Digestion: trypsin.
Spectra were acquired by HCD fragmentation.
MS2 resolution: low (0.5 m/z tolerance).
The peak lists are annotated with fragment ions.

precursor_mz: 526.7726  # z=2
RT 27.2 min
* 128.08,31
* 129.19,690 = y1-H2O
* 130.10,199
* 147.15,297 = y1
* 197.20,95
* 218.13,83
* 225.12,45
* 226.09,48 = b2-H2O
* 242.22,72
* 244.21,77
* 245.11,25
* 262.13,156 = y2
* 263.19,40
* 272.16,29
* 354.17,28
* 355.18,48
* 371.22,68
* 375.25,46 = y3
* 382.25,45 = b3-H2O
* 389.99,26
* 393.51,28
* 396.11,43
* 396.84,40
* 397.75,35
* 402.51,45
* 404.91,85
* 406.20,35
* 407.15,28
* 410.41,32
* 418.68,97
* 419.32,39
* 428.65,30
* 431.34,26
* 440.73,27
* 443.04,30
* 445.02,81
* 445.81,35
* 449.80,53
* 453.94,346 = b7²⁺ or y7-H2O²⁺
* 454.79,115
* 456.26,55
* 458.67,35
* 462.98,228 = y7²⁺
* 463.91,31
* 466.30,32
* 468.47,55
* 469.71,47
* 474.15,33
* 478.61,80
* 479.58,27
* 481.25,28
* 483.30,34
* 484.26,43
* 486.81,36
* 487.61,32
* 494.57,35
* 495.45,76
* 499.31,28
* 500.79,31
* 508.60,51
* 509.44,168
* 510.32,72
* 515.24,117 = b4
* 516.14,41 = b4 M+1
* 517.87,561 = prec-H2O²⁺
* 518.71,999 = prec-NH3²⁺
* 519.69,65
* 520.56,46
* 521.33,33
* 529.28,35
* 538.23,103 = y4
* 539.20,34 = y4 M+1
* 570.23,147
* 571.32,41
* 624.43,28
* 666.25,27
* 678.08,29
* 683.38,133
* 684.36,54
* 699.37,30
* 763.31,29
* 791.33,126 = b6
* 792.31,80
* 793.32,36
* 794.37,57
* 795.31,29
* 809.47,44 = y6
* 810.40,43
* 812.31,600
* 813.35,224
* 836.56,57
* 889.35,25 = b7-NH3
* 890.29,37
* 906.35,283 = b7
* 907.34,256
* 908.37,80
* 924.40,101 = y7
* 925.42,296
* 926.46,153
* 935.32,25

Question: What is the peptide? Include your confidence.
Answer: KDRDYLDK
Certainty: 99%
Other candidates: nothing close

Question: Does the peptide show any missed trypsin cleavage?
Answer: The number of missed sites is 2: after K1 and R3.